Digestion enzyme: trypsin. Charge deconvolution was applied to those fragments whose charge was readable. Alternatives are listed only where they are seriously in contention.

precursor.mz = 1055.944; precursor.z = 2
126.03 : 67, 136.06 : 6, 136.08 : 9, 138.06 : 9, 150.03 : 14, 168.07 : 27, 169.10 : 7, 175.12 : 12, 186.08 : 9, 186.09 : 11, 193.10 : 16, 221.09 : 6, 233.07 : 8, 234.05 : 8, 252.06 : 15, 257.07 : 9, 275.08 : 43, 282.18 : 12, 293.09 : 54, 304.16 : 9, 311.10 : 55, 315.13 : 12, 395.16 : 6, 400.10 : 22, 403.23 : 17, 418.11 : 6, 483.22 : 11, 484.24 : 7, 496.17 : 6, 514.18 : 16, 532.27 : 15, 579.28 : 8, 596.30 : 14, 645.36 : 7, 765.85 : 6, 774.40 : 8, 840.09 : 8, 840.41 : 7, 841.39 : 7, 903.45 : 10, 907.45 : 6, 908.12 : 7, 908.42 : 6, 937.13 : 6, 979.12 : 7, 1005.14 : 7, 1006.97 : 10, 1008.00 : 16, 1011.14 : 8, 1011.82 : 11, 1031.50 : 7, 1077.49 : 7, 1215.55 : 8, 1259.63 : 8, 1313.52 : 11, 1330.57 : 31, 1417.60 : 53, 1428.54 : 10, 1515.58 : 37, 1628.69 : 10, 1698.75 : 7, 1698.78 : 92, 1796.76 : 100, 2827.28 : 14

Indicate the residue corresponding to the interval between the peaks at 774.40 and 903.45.
The spacing of 129.05 matches glutamate (E), whose residue mass is 129.04.

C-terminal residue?
Arginine [R].

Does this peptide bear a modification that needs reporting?
The answer is yes: phosphorylation on S9.

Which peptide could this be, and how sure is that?
ANEPALSDS[Phospho]DQEELEVER
Confidence: 0.99

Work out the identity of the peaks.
{"y1+": 175.12, "y2+": 304.16, "y3+": 403.23, "y4+": 532.27, "y5+": 645.36, "y6+": 774.40, "y7+": 903.45, "y8+": 1031.50, "y10+": 1313.52, "y11+": 1428.54, "y12+": 1515.58, "y13+": 1628.69, "y15+": 1796.76, "b2+": 186.09, "b3+": 315.13, "b5+": 483.22, "b6+": 596.30, "y10-H3PO4+": 1215.55, "y11-H3PO4+": 1330.57, "y12-H3PO4+": 1417.60, "y13-H3PO4++": 765.85, "y15-H3PO4+": 1698.78, "b4-NH3+": 395.16, "b6-NH3+": 579.28, "p-H3PO4++": 1006.97, "PA internal": 169.10, "PAL internal": 282.18, "PALSD internal": 484.24}

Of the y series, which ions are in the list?
y1, y2, y3, y4, y5, y6, y7, y8, y10, y11, y12, y13 and y15.

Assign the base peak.
What appears at m/z 1796.76 is y15+, namely the last 15 residues (PALSDSDQEELEVER), charge 1+.